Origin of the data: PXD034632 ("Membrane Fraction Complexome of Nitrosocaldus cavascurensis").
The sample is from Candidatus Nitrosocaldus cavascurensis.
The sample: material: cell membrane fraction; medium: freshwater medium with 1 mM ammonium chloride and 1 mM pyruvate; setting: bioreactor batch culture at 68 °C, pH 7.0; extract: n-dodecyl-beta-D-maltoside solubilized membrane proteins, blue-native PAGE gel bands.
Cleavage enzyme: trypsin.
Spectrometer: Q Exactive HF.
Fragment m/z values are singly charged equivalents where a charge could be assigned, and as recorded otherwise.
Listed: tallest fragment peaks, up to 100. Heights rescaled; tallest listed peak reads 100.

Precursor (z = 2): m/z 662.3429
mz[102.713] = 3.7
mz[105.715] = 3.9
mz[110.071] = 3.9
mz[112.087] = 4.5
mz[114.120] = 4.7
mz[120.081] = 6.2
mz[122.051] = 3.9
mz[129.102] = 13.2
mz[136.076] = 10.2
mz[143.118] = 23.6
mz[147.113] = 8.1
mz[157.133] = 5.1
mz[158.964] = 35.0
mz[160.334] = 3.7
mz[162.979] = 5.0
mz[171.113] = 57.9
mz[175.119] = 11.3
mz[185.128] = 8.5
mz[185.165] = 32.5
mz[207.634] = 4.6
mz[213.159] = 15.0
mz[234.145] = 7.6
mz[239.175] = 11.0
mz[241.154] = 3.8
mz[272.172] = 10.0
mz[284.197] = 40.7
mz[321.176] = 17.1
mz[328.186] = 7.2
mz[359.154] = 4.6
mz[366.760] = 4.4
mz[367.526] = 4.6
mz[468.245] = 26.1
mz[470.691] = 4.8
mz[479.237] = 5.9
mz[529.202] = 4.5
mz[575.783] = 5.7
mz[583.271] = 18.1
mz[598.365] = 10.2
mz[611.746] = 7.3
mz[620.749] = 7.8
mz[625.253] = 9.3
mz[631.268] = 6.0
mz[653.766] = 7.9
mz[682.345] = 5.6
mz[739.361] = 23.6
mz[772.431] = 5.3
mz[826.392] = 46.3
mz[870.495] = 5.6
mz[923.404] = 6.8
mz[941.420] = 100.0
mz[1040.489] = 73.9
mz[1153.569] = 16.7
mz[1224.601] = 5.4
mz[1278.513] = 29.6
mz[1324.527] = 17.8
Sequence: VAIVDSGVDFSSK
Estimated confidence: very strong, 99%
Formula: C58H94N14O21; Monoisotopic mass: 1322.6718 Da; Matched intensity: 69%; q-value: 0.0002; Protein match: Putative subtilase family protein (NCAV_0189, A0A2K5AP55); Protein positions: 197-209; Taxon: Candidatus Nitrosocaldus; Measured neutral mass: 1322.671 Da
Interpreted peaks:
120.08,immonium F
129.10,y1-H2O
143.12,a2
147.11,y1
157.13,internal AI-CO
171.11,b2
185.13,internal AI
185.17,internal IV-CO
213.16,internal IV
234.15,y2
284.20,b3
321.18,y3
328.19,internal IVD
359.15,internal VDSG
468.25,y4
583.27,y5
682.35,y6
739.36,y7
826.39,y8
923.40,y9-H2O
941.42,y9
1040.49,y10
1153.57,y11
1224.60,y12